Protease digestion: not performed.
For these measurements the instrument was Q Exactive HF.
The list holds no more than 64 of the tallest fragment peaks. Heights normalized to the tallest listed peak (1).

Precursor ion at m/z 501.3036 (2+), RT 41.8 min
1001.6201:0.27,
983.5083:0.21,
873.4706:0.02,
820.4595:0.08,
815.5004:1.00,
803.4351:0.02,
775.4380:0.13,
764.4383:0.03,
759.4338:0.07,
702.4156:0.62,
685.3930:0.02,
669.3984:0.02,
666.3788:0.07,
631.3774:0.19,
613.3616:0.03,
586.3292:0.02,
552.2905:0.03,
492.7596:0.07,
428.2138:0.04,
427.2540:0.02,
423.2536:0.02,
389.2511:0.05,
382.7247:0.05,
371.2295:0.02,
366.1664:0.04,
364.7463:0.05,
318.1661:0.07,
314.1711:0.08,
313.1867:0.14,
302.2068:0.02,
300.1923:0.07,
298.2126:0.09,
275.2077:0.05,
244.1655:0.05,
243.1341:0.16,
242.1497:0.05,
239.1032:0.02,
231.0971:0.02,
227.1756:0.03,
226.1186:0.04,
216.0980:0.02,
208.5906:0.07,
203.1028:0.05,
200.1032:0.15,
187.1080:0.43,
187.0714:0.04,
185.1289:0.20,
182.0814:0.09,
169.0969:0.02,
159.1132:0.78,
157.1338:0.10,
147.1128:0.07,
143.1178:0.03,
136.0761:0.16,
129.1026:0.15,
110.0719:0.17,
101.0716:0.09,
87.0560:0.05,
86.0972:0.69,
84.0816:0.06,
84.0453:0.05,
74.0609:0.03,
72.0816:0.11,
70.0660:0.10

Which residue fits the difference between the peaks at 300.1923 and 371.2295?
The gap comes to 71.0372. The residue that fits is alanine (A), residue mass 71.0371.

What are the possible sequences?
* SVIAELNKK [99%]

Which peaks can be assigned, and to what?
147.1128: y1
275.2077: y2
389.2511: y3
631.3774: y5
702.4156: y6
815.5004: y7
187.1080: b2
300.1923: b3
371.2295: b4
613.3616: b6
129.1026: y1-H2O
685.3930: y6-NH3
169.0969: b2-H2O
159.1132: a2
157.1338: internal-IA-CO
185.1289: internal-IA
243.1341: internal-EL
314.1711: internal-IAE
427.2540: internal-IAEL
428.2138: internal-AELN
72.0816: immonium V
84.0453: immonium E-H2O
84.0816: immonium K-NH3
86.0972: immonium L/I
87.0560: immonium N

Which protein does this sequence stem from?
Colorectal mutant cancer protein (MCC, P23508), residues 87 to 95.

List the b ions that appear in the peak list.
b2, b3, b4 and b6.

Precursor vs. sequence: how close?
Theoretical m/z = 501.3031, thus error = +0.9 ppm.